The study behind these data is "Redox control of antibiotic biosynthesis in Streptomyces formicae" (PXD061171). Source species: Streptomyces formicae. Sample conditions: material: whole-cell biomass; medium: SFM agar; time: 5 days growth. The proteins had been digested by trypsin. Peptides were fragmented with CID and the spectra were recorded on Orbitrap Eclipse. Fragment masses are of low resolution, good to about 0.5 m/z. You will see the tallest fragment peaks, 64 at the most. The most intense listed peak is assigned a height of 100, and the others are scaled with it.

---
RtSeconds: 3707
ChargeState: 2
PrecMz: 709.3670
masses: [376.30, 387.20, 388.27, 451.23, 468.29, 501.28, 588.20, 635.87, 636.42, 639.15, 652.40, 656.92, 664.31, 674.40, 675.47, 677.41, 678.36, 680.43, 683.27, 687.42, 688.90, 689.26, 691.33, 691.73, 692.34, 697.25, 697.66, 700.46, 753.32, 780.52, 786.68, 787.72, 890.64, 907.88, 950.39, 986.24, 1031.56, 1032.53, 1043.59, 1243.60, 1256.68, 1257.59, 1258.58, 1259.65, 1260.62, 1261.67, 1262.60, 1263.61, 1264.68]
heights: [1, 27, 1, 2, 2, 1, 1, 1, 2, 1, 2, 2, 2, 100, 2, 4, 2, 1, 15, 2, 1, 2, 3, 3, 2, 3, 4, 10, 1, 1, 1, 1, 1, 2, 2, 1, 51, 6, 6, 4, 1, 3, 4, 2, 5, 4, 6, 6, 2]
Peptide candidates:
1. [TMTpro]-YALTYDPDR	0.90
Modifications: a TMTpro tag on the N-terminus
Formula: C58[13C]7H97N13[15N]2O20
Share of listed intensity explained: 32%
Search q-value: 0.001
From protein: Probable N-succinyldiaminopimelate aminotransferase DapC (KY5_4247c, A0A291QCT9)
Organism: Streptomyces formicae
Precursor neutral mass: 1416.719 Da
Assignments: 1031.56 is b6, 387.20 is y3, 700.46 is precursor-18^2+, 1032.53 is b6 13C, 1243.60 is b8, 388.27 is y3 13C